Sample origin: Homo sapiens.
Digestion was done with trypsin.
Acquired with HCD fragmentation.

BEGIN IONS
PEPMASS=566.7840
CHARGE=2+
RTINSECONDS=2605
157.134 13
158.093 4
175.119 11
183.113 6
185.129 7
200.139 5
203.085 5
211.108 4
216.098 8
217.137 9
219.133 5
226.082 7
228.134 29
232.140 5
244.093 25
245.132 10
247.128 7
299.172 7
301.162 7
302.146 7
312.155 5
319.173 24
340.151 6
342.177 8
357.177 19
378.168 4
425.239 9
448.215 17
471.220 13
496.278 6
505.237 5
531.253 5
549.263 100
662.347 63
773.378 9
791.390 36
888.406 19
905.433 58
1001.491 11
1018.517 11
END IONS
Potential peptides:
1) (carb)-ALNEITESGR, 99%
PTMs: carbamylation on the N-terminus | Formula: C45H77N15O19 | Precursor mass error: +1.3 ppm | Matched intensity: 82% | Cleavages seen: 9 of 9 | Order not shown by the fragments: none
Ions assigned:
* 158.093 = y1-NH3
* 175.119 = y1
* 200.139 = a2
* 216.098 = internal-NE-CO
* 226.082 = internal-NE-H2O
* 228.134 = b2
* 232.140 = y2
* 244.093 = internal-NE
* 301.162 = y3-H2O
* 302.146 = y3-NH3
* 319.173 = y3
* 342.177 = b3
* 357.177 = internal-LNE
* 448.215 = y4
* 471.220 = b4
* 531.253 = y5-H2O
* 549.263 = y5
* 662.347 = y6
* 773.378 = y7-H2O
* 791.390 = y7
* 888.406 = y8-NH3
* 905.433 = y8
* 1001.491 = y9-NH3
* 1018.517 = y9